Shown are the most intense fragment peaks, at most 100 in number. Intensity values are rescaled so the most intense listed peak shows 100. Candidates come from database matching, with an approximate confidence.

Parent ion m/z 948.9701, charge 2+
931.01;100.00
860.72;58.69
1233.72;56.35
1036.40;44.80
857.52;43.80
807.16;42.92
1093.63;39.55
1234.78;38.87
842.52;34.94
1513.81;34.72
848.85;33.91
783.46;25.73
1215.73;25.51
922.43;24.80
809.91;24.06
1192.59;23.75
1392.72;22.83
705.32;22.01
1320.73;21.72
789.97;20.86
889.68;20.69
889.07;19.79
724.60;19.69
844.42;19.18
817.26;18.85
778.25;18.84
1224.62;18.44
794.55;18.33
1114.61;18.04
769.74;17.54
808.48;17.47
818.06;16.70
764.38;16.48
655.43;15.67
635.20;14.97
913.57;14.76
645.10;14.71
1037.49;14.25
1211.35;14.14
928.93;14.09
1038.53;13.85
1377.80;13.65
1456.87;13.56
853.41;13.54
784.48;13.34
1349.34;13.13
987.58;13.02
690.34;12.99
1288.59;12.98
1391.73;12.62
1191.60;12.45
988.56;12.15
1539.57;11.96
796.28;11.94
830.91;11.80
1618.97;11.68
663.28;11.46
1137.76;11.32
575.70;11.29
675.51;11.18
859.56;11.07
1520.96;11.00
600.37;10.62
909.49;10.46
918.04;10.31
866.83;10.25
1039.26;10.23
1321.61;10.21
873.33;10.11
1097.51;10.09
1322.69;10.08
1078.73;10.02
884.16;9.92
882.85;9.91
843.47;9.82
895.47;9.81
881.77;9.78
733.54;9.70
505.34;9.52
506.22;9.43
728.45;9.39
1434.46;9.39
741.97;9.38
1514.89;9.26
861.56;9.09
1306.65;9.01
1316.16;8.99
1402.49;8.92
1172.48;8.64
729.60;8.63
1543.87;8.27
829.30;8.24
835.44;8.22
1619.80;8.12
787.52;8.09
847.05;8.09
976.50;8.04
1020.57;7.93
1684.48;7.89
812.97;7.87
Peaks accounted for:
* 655.43 = y6 or b7-H2O
* 783.46 = y7
* 784.48 = y7 isotope
* 787.52 = b8-NH3
* 807.16 = y16²⁺
* 842.52 = y17²⁺
* 844.42 = b9-NH3
* 1036.40 = y10
* 1037.49 = y10 isotope
* 1093.63 = y11
* 1097.51 = b12-NH3
* 1114.61 = b12
* 1224.62 = y12
* 1456.87 = b15
* 1513.81 = y15
* 1514.89 = y15 isotope
* 1543.87 = b16
ID: NVAVTSTMGPGVKVDSSTF 99%
Modifications: none | Calculated monoisotopic mass: 1895.9299 Da | Error: -2.2 ppm | Intensity explained: 22% | Cleavages seen: 9 of 18 | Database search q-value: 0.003 | Termini: one end was not made by the enzyme | Stretches of unproven order: N1-V2, T5-T7, P10-V12, K13-D15, S17-F19

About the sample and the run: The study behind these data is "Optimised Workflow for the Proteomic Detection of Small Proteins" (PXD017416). Experimental condition: organism: Bacillus subtilis; strain: 168 trp+; material: cells; extract: Arg-C digest; method: LTQ Orbitrap Elite, CID. Spectra were acquired by CID fragmentation. Fragments were measured at unit resolution, so match them within 0.5 m/z.